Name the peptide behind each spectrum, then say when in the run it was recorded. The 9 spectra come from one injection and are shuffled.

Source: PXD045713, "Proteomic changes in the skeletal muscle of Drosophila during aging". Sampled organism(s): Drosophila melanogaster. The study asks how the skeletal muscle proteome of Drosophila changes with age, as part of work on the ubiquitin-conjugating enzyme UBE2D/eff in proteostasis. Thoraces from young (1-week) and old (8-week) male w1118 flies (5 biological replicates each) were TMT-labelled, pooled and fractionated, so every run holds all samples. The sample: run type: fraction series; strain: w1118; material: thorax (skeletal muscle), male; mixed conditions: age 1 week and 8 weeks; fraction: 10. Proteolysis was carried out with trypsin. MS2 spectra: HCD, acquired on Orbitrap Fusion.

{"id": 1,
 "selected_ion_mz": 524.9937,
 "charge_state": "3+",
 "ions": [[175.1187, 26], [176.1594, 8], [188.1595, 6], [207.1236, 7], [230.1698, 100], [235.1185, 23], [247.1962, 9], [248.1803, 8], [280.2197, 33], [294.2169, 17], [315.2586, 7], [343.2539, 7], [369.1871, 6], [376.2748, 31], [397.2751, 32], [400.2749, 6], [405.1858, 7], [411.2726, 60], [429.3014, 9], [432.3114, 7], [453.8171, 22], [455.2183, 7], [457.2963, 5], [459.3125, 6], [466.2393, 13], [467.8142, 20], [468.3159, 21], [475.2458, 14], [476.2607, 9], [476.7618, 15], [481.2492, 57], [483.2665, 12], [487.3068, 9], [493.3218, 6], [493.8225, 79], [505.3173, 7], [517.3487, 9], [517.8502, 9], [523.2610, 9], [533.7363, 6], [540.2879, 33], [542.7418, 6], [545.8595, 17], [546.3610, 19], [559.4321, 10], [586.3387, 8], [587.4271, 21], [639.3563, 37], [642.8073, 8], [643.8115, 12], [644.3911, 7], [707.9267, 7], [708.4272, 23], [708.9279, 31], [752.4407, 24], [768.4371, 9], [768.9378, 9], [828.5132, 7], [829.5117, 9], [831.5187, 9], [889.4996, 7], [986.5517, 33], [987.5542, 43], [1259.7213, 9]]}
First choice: (tmt)-K(tmt)PHLVGPPNR (confidence 0.99)
Ions assigned: 175.1187 y1; 230.1698 cleaved tag; 294.2169 b1++; 369.1871 y3-NH3; 411.2726 b3++; 466.2393 y4-NH3; 467.8142 b4++; 468.3159 b4++ 13C; 483.2665 y4; 517.3487 b5++; 517.8502 b5++ 13C; 523.2610 y5-NH3; 540.2879 y5; 545.8595 b6++; 546.3610 b6++ 13C; 559.4321 a1; 587.4271 b1; 639.3563 y6; 752.4407 y7; 889.4996 y8; 986.5517 y9
RT: 32.0 min

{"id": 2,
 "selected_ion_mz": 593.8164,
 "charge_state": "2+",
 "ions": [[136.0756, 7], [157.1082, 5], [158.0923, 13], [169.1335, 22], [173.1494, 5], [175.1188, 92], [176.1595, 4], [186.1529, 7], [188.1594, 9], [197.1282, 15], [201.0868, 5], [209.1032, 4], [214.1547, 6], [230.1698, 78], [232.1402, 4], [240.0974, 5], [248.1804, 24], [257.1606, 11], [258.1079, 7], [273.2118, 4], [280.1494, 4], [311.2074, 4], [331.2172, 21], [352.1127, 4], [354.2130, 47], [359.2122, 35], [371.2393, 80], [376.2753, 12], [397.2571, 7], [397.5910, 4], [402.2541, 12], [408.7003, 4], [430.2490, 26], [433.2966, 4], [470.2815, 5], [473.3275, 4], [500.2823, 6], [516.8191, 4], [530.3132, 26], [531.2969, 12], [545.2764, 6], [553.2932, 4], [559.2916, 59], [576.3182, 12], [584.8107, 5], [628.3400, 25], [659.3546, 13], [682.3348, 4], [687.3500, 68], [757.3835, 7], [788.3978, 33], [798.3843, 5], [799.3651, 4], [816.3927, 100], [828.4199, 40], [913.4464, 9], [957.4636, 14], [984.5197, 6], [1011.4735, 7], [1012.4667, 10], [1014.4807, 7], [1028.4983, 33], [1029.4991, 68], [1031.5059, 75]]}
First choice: (tmt)-EAEQEPVR (confidence 0.99)
Ions assigned: 157.1082 y1-H2O; 158.0923 y1-NH3; 169.1335 internal-PV-CO; 175.1188 y1; 197.1282 internal-PV; 201.0868 internal-AE; 230.1698 cleaved tag; 240.0974 internal-EQ-H2O; 257.1606 y2-NH3; 258.1079 internal-EQ; 331.2172 a1; 354.2130 y3-NH3; 359.2122 b1; 371.2393 y3; 402.2541 a2; 430.2490 b2; 500.2823 y4; 531.2969 a3; 559.2916 b3; 584.8107 prec-H2O++; 628.3400 y5; 659.3546 a4; 687.3500 b4; 757.3835 y6; 788.3978 a5; 798.3843 b5-H2O; 799.3651 b5-NH3; 816.3927 b5; 828.4199 y7; 913.4464 b6
RT: 28.2 min

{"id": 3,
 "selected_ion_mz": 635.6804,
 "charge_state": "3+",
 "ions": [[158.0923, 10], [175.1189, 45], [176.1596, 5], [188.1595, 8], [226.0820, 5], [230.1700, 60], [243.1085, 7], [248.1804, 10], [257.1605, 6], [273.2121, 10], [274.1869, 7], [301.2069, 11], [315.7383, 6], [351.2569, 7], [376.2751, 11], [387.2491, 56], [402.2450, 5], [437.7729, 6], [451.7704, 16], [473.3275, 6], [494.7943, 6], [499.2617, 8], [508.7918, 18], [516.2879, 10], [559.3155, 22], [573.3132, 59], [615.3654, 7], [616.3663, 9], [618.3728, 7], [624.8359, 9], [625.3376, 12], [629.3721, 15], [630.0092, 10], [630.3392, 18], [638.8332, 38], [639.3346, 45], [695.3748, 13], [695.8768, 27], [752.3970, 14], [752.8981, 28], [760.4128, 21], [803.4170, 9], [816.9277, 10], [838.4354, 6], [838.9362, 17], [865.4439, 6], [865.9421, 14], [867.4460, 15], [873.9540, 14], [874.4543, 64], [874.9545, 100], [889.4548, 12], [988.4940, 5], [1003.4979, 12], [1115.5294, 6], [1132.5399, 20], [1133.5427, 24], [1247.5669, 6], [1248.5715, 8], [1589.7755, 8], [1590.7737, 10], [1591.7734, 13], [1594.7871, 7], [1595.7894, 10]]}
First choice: (tmt)-AK(tmt)DENEMLNQVR (confidence 0.99)
Ions assigned: 158.0923 y1-NH3; 175.1189 y1; 230.1700 cleaved tag; 257.1605 y2-NH3; 273.2121 a1; 274.1869 y2; 301.2069 b1; 387.2491 b3++; 402.2450 y3; 451.7704 b4++; 499.2617 y4-NH3; 508.7918 b5++; 516.2879 y4; 573.3132 b6++; 629.3721 y5; 630.0092 prec-NH3+++; 630.3392 prec-NH3+++ 13C; 638.8332 b7++; 639.3346 b7++ 13C; 695.3748 b8++; 752.3970 b9++; 760.4128 y6; 889.4548 y7; 1003.4979 y8; 1132.5399 y9; 1133.5427 y9 13C; 1247.5669 y10; 1248.5715 y10 13C
RT: 37.6 min

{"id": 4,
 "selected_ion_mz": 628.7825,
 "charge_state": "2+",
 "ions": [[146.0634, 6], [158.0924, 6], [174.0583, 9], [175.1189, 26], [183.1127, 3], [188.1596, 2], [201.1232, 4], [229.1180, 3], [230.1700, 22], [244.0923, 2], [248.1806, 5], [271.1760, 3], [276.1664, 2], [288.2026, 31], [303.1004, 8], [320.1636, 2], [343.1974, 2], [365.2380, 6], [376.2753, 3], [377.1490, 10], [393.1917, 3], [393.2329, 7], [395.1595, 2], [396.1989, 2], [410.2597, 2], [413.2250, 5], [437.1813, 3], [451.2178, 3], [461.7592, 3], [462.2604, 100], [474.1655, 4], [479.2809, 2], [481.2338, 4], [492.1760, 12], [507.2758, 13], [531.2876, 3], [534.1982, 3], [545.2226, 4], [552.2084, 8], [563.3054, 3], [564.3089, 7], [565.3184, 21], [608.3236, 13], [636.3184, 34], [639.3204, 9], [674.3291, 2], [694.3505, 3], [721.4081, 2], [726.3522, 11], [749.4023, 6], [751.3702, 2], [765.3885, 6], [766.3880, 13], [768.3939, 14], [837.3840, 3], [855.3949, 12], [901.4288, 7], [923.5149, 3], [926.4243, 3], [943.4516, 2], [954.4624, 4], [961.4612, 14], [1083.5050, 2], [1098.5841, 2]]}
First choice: (ac)-MEVESPEHTR (confidence 0.99)
Ions assigned: 146.0634 a1; 158.0924 y1-NH3; 174.0583 b1; 175.1189 y1; 276.1664 y2; 303.1004 b2; 320.1636 y5++; 396.1989 y3-NH3; 413.2250 y3; 639.3204 y5; 726.3522 y6; 837.3840 y7-H2O; 855.3949 y7; 954.4624 y8; 1083.5050 y9
RT: 30.7 min

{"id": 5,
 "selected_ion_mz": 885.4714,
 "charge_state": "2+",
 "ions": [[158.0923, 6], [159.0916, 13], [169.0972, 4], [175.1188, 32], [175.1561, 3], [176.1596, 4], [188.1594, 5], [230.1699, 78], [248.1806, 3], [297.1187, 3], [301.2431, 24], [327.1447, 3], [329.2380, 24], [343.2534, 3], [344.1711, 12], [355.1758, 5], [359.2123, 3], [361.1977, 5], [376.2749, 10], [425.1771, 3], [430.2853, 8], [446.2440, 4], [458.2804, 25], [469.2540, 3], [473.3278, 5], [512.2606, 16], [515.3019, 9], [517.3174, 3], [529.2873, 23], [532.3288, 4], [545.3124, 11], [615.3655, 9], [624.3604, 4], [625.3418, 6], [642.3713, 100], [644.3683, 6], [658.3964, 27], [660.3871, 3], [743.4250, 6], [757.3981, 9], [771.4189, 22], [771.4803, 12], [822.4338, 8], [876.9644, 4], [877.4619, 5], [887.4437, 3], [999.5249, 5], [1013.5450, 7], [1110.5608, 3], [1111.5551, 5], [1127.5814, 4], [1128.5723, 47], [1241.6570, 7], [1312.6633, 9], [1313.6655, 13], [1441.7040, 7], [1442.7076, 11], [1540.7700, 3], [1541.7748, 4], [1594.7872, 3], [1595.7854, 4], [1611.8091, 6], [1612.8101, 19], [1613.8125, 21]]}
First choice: (tmt)-VEGQQLEDLPAWR (confidence 0.99)
Ions assigned: 158.0923 y1-NH3; 159.0916 imm. W; 169.0972 internal-PA; 175.1188 y1; 230.1699 cleaved tag; 301.2431 a1; 329.2380 b1; 344.1711 y2-NH3; 355.1758 internal-PAW; 361.1977 y2; 430.2853 a2; 458.2804 b2; 512.2606 y4-NH3; 515.3019 b3; 529.2873 y4; 642.3713 y5; 743.4250 a5; 757.3981 y6; 771.4189 b5; 876.9644 prec-NH3++; 877.4619 prec-NH3++ 13C; 999.5249 y8; 1013.5450 b7; 1110.5608 b8-H2O; 1111.5551 b8-NH3; 1127.5814 y9; 1128.5723 b8; 1241.6570 b9; 1312.6633 y11; 1313.6655 y11 13C; 1441.7040 y12; 1442.7076 y12 13C
RT: 78.0 min

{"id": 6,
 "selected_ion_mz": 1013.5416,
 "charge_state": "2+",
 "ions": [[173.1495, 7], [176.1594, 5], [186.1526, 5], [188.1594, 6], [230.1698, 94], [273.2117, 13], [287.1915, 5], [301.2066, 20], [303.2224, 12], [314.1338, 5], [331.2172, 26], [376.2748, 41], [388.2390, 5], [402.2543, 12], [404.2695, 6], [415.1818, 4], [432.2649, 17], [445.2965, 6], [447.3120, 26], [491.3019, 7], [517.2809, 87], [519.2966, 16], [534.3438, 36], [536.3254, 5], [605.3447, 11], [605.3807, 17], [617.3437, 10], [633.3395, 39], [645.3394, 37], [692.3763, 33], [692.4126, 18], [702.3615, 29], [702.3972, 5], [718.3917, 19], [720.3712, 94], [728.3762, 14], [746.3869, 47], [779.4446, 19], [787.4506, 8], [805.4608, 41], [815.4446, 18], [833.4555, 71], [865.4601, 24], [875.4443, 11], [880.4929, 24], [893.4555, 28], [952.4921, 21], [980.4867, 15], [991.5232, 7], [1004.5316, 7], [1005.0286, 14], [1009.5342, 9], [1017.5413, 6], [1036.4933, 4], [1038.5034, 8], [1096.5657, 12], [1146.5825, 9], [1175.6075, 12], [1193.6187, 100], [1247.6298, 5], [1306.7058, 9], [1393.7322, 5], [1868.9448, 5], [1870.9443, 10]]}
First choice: (tmt)-TTSNSLPSETSSASAK(tmt) (confidence 0.99)
Ions assigned: 230.1698 cleaved tag; 303.2224 a1; 314.1338 internal-PSE; 331.2172 b1; 376.2748 y1; 404.2695 a2; 415.1818 internal-PSET; 432.2649 b2; 447.3120 y2; 491.3019 a3; 519.2966 b3; 534.3438 y3; 605.3447 a4; 605.3807 y4; 633.3395 b4; 645.3394 y11-NH3++; 692.3763 a5; 692.4126 y5; 702.3615 b5-H2O; 720.3712 b5; 779.4446 y6; 805.4608 a6; 815.4446 b6-H2O; 833.4555 b6; 880.4929 y7; 991.5232 y8-H2O; 1004.5316 prec-H2O++; 1005.0286 prec-NH3++; 1009.5342 y8; 1017.5413 b8; 1096.5657 y9; 1146.5825 b9; 1175.6075 y10-H2O; 1193.6187 y10; 1247.6298 b10; 1306.7058 y11; 1393.7322 y12
RT: 34.0 min

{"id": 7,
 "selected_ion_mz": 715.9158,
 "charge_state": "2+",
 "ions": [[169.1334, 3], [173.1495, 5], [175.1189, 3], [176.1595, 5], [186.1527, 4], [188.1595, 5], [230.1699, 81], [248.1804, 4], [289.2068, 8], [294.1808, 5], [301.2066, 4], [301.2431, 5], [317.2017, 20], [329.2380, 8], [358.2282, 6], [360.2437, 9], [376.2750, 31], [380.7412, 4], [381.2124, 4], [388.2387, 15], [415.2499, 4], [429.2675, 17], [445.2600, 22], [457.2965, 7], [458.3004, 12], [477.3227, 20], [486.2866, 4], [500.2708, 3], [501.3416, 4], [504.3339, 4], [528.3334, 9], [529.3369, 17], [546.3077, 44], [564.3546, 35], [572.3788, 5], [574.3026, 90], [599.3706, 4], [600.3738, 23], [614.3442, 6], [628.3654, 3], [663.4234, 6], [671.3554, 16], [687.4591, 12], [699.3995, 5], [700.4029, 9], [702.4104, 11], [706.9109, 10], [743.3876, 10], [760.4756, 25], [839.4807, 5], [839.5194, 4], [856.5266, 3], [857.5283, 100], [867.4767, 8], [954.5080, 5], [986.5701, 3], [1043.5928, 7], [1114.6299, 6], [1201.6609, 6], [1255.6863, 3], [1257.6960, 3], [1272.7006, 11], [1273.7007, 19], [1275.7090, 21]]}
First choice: (tmt)-SAGEPPVSTK(tmt) (confidence 0.99)
Ions assigned: 230.1699 cleaved tag; 289.2068 a1; 294.1808 internal-PPV; 317.2017 b1; 360.2437 a2; 376.2750 y1; 380.7412 y5++; 381.2124 internal-PPVS; 388.2387 b2; 429.2675 y6++; 445.2600 b3; 477.3227 y2; 546.3077 a4; 564.3546 y3; 574.3026 b4; 663.4234 y4; 671.3554 b5; 706.9109 prec-H2O++; 760.4756 y5; 839.4807 a7; 839.5194 y6-H2O; 857.5283 y6; 867.4767 b7; 954.5080 b8; 986.5701 y7; 1043.5928 y8; 1114.6299 y9
Another precursor seems to contribute: (tmt)-QGAQEPITK(tmt), 2+, precursor 715.42. Ions: 415.2499 b2; 486.2866 b3; 614.3442 b4; 687.4591 y4; 743.3876 b5
RT: 33.7 min

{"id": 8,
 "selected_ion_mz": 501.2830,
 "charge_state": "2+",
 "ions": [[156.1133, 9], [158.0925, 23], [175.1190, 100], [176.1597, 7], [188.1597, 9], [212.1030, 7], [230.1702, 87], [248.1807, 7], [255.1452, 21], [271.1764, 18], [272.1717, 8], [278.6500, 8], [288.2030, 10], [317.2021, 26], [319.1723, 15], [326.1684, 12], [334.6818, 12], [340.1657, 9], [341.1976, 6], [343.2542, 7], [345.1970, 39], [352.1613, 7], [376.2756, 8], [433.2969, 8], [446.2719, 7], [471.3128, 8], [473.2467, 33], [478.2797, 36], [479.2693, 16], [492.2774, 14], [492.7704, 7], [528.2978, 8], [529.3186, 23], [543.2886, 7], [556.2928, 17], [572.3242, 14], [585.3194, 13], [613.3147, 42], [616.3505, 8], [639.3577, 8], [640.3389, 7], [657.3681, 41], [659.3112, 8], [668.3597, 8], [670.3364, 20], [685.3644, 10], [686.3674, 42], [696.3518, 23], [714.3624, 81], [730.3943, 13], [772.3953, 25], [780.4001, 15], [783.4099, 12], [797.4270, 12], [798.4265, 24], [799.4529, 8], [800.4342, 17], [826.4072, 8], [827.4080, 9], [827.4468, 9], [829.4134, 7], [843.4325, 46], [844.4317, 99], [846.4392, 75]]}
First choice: (tmt)-IADSNPR (confidence 0.95)
Ions assigned: 158.0925 y1-NH3; 175.1190 y1; 230.1702 cleaved tag; 255.1452 y2-NH3; 272.1717 y2; 343.2542 b1; 473.2467 y4; 492.2774 prec-H2O++; 492.7704 prec-NH3++; 529.3186 b3; 616.3505 b4; 659.3112 y6; 730.3943 b5; 799.4529 a6; 827.4468 b6
RT: 29.0 min

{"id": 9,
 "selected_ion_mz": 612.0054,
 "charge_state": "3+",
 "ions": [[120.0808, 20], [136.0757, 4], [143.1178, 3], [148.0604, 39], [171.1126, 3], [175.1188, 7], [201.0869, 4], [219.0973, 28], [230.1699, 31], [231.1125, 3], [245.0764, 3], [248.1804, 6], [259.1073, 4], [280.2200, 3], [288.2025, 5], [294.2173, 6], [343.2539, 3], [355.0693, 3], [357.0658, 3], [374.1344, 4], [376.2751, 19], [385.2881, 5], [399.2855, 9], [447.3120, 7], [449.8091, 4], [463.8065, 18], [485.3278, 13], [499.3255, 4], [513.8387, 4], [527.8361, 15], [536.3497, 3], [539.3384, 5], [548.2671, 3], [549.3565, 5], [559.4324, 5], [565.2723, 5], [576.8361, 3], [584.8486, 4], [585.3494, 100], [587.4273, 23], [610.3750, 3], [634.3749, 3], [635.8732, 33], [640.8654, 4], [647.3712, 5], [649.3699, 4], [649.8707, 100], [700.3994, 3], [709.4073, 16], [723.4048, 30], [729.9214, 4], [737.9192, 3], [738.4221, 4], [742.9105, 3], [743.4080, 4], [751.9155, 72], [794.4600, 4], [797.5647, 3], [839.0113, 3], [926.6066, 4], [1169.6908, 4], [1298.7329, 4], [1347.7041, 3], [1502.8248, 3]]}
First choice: (tmt)-K(tmt)PIEQDEFGLAE (confidence 0.99)
Ions assigned: 120.0808 imm. F; 143.1178 internal-GL-CO; 148.0604 y1; 171.1126 internal-GL; 201.0869 y2-H2O; 219.0973 y2; 230.1699 cleaved tag; 245.0764 internal-DE; 294.2173 b1++; 399.2855 b3++; 463.8065 b4++; 527.8361 b5++; 559.4324 a1; 576.8361 b6-NH3++; 585.3494 b6++; 587.4273 b1; 640.8654 b7-H2O++; 649.8707 b7++; 723.4048 b8++; 742.9105 b9-H2O++; 743.4080 b9-NH3++; 751.9155 b9++; 797.5647 b3; 926.6066 b4; 1169.6908 b6; 1298.7329 b7; 1502.8248 b9
RT: 69.5 min